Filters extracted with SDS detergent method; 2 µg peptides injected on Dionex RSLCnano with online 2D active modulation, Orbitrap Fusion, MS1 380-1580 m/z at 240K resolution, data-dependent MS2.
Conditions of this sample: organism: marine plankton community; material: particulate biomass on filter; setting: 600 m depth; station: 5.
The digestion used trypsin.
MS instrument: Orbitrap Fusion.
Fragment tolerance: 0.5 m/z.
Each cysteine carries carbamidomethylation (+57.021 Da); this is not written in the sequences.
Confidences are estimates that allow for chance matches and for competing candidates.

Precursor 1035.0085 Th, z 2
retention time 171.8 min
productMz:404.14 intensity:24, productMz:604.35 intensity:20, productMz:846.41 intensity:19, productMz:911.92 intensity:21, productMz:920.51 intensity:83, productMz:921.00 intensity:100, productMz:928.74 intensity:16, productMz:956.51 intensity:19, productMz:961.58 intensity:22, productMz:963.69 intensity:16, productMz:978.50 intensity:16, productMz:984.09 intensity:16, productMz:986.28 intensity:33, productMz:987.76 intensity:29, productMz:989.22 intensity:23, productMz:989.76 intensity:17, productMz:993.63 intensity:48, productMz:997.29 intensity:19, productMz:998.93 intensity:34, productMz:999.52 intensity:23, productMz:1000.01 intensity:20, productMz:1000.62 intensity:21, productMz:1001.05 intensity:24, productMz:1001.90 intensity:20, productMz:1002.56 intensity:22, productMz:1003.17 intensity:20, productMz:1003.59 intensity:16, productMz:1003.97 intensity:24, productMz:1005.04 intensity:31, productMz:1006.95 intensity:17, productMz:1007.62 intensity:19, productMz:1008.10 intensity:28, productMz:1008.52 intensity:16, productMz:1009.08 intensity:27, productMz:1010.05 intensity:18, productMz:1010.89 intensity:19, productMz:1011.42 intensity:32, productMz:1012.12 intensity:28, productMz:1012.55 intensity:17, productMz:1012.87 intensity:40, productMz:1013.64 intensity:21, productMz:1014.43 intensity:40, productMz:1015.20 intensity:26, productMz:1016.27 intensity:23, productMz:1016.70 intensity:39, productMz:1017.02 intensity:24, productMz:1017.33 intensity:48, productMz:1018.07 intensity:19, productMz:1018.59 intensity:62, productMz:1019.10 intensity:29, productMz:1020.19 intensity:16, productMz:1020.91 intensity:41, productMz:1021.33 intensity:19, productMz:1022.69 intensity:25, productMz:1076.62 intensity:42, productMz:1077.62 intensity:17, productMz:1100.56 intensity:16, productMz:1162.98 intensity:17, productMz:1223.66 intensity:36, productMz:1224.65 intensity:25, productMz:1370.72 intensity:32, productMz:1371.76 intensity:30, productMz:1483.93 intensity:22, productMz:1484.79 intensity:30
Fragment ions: y4 (404.14), y6 (604.35), b8 (846.41), y16²⁺ (920.51), y9 (961.58), b9 (993.63), y10 (1076.62), y10 M+1 (1077.62), y11 (1223.66), y11 M+1 (1224.65), y12 (1370.72), y12 M+1 (1371.76), y13 (1483.93)
Candidates, best first: {"SAAPCVLFFDELDSIGTAR": "80%"}
Precursor neutral mass: 2068.002 Da